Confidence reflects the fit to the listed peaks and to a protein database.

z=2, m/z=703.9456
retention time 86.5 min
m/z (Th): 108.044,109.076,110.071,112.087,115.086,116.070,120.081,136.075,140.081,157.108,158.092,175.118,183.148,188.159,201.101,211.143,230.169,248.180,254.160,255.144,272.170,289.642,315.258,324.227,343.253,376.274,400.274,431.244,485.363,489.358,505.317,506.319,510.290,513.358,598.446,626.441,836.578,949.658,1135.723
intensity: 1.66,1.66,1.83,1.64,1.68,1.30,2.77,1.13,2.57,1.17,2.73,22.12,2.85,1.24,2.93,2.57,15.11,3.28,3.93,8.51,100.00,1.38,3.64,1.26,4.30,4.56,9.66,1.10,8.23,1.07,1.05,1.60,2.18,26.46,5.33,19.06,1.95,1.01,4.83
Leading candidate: (+229.16)-LGLIPILADPR (99%)
Modified residues: a TMT 6/10/11-plex tag on the N-terminus
Monoisotopic mass: 1405.8860 Da
Mass error: -6.6 ppm
Matched intensity: 88%
Precursor neutral mass: 1405.877 Da
Residues whose order the peaks leave open: P5-I6, A8-D9
Labelled peaks: Imm-R-NH3 (112.087), y1-H2O (157.108), y1-NH3 (158.092), y1 (175.118), internal IP-CO (183.148), internal IP (211.143), cleaved tag (230.169), y2-H2O (254.160), y2-NH3 (255.144), y2 (272.170), a1 (315.258), internal LIP (324.227), b1 (343.253), b2 (400.274), a3 (485.363), internal PILAD (510.290), b3 (513.358), a4 (598.446), b4 (626.441), b6 (836.578), b7 (949.658), b9 (1135.723)

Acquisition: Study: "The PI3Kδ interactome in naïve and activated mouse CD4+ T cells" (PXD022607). Species sampled: Mus musculus. The sample: material: CD4+ T cell blasts; extract: streptavidin affinity purification; mixed: p110δ-AviTag vs control pull-down, unstimulated vs TCR-stimulated. Peptides were produced with trypsin as the protease. The spectra come from Q Exactive Plus, and fragmentation was by HCD.